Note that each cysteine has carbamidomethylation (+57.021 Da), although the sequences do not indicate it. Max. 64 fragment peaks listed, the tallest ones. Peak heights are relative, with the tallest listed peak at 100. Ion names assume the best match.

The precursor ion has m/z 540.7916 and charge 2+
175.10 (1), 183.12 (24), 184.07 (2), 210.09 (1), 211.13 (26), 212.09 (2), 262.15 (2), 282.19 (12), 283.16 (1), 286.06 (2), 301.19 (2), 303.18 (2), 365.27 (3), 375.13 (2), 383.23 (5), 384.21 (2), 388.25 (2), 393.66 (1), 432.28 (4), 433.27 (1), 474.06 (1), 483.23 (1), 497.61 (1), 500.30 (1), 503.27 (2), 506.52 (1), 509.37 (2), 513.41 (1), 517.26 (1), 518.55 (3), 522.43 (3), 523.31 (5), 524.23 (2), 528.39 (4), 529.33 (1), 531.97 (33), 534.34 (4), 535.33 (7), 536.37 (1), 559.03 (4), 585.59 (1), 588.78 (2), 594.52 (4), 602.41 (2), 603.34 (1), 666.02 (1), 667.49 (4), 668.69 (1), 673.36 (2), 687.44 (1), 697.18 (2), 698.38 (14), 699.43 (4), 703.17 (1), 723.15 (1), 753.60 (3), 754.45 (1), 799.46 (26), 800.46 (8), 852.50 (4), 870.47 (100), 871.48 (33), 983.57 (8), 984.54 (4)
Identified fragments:
y3+ +GPK	301.19
y4+ +S	388.25
y5+ +F	535.33
y6+ +Y	698.38
y7+ +T	799.46
y8+ +A	870.47
y9+ +L	983.57
b2+ +PL	211.13
b3+ +A	282.19
b4+ +T	383.23
y8-H2O+	852.50
b4-H2O+	365.27
b5-H2O+	528.39
a2+	183.12
precursor-H2O++	531.97
b4+ M+1	384.21
b5-H2O+ M+1	529.33
y5+ M+1	536.37
y6+ M+1	699.43
y7+ M+1	800.46
y8+ M+1	871.48
y9+ M+1	984.54
Interpretation: PLATYFSGPK (99%)
Modified residues: none
Calculated mass: 1079.5651 Da
Precursor mass error: +3.2 ppm
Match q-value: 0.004
Cleavage: one end was not made by the enzyme

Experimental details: Sample organism: Cutibacterium granulosum DSM 20700. Proteins were proteolysed with trypsin. For these measurements the instrument was Orbitrap Fusion Lumos and fragmentation was done by CID. Fragment masses are of low resolution, good to about 0.5 m/z.